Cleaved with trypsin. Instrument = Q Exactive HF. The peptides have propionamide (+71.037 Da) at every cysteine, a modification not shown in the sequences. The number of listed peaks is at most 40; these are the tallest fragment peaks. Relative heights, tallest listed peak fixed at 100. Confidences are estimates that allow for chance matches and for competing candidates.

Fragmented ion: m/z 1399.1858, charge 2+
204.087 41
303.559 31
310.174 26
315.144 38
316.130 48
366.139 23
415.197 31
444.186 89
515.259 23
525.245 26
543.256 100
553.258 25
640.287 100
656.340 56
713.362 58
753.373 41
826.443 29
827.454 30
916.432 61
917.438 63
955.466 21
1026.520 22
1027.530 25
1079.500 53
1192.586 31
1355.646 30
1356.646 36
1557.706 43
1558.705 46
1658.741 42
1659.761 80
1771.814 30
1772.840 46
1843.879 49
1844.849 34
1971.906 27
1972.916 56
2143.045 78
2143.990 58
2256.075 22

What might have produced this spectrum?
GAWEVIGIEALTSDYLYYISNEYK [99%]

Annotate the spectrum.
310.174 (y2); 553.258 (y4); 640.287 (y5); 753.373 (y6); 916.432 (y7); 1079.500 (y8); 1192.586 (y9); 1355.646 (y10); 1557.706 (y12); 1658.741 (y13); 1771.814 (y14); 1971.906 (y16); 315.144 (b3); 444.186 (b4); 543.256 (b5); 656.340 (b6); 713.362 (b7); 826.443 (b8); 1026.520 (b10); 525.245 (b5-H2O); 515.259 (a5); 316.130 (internal WE); 415.197 (internal WEV); 917.438 (y7 isotope); 1027.530 (b10 isotope); 1356.646 (y10 isotope); 1558.705 (y12 isotope); 1972.916 (y16 isotope)

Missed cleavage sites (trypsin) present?
No missed sites.

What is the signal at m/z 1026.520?
m/z 1026.520 is due to b10, that is, the first 10 residues (GAWEVIGIEA), charge 1+.

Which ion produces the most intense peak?
It is y5 at m/z 640.287: the last 5 residues (SNEYK), charge 1+.

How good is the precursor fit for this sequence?
Expected m/z 1399.1840; deviation +1.3 ppm.